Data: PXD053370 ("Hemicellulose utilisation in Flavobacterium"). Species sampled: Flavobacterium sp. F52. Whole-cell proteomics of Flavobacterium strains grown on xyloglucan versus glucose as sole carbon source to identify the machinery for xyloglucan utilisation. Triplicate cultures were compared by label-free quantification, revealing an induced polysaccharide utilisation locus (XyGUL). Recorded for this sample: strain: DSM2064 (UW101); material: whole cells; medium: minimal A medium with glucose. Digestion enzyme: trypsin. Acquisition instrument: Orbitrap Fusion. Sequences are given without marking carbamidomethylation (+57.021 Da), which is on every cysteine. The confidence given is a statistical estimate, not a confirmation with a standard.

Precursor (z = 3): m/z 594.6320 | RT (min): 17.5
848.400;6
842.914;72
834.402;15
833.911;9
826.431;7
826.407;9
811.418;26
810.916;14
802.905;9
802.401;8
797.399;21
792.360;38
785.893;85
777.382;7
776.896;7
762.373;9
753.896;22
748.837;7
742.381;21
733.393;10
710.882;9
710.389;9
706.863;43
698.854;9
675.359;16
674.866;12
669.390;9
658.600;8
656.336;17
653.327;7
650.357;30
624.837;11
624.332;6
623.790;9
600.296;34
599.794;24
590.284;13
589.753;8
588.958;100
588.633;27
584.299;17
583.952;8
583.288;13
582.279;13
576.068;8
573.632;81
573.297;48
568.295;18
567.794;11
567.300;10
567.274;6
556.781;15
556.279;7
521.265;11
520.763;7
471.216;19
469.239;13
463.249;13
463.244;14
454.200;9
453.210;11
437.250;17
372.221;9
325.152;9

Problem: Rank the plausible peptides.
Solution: PNSATISADKM[Oxidation]NVVYR
Match probability: 99%
Close rivals: none in contention

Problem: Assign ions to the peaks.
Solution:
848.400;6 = ?
842.914;72 = y15^2
834.402;15 = y15-NH3^2
833.911;9 = y15-H2O^2
826.431;7 = ?
826.407;9 = ?
811.418;26 = y15-CH4SO^2 isotope
810.916;14 = y15-CH4SO^2
802.905;9 = ?
802.401;8 = ?
797.399;21 = y6
792.360;38 = ?
785.893;85 = y14^2
777.382;7 = y14-NH3^2
776.896;7 = y14-H2O^2
762.373;9 = ?
753.896;22 = y14-CH4SO^2
748.837;7 = ?
742.381;21 = b8
733.393;10 = y6-CH4SO
710.882;9 = ?
710.389;9 = ?
706.863;43 = y12^2
698.854;9 = ?
675.359;16 = ?
674.866;12 = y12-CH4SO^2
669.390;9 = ?
658.600;8 = ?
656.336;17 = y11^2
653.327;7 = b7-H2O
650.357;30 = y5
624.837;11 = ?
624.332;6 = ?
623.790;9 = b12^2
600.296;34 = y10^2 isotope
599.794;24 = y10^2
590.284;13 = ?
589.753;8 = ?
588.958;100 = precursor-NH3^3
588.633;27 = precursor-H2O^3
584.299;17 = b6
583.952;8 = ?
583.288;13 = ?
582.279;13 = ?
576.068;8 = ?
573.632;81 = precursor-CH4SO^3 isotope
573.297;48 = precursor-CH4SO^3
568.295;18 = ?
567.794;11 = y10-CH4SO^2
567.300;10 = ?
567.274;6 = b6-NH3
556.781;15 = ?
556.279;7 = y9^2
521.265;11 = ?
520.763;7 = y8^2
471.216;19 = b5
469.239;13 = ?
463.249;13 = y7^2
463.244;14 = ?
454.200;9 = b5-NH3
453.210;11 = b5-H2O
437.250;17 = y3
372.221;9 = ?
325.152;9 = ?

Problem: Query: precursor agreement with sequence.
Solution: Theoretical m/z 594.6332; mass error -2.0 ppm.